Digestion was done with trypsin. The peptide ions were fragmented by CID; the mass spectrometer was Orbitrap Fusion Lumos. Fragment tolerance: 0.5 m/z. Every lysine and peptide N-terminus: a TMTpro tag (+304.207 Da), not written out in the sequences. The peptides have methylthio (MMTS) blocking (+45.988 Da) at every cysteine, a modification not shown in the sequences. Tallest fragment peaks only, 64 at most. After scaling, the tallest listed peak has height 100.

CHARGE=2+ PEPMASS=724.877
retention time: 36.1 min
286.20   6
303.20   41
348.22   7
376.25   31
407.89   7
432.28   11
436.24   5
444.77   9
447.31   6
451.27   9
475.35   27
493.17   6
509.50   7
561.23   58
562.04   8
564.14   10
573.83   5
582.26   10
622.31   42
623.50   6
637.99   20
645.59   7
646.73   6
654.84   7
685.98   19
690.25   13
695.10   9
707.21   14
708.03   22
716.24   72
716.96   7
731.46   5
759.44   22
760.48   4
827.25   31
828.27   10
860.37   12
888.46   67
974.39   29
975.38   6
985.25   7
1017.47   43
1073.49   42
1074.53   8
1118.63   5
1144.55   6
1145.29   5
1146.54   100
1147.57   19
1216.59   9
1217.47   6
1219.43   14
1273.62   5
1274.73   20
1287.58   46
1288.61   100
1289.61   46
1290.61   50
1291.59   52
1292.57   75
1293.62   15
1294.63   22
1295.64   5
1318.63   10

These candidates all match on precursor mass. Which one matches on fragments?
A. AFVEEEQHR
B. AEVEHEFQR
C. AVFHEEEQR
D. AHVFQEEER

C (AVFHEEEQR). How many b and y ions does each candidate match? 6 for A, 8 for B, 19 for C and 8 for D.

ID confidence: very strong, 99%
Peak assignments:
* 286.20 = y2-NH3
* 303.20 = y2
* 348.22 = a1
* 376.25 = b1
* 432.28 = y3
* 444.77 = b5^2
* 447.31 = a2
* 475.35 = b2
* 561.23 = y4
* 562.04 = y4 iso1
* 573.83 = b7^2
* 622.31 = b3
* 623.50 = b3 iso1
* 637.99 = b8^2
* 690.25 = y5
* 716.24 = parent-H2O^2
* 731.46 = a4
* 759.44 = b4
* 760.48 = b4 iso1
* 827.25 = y6
* 828.27 = y6 iso1
* 888.46 = b5
* 974.39 = y7
* 975.38 = y7 iso1
* 1017.47 = b6
* 1073.49 = y8
* 1074.53 = y8 iso1
* 1118.63 = a7
* 1146.54 = b7
* 1147.57 = b7 iso1
* 1274.73 = b8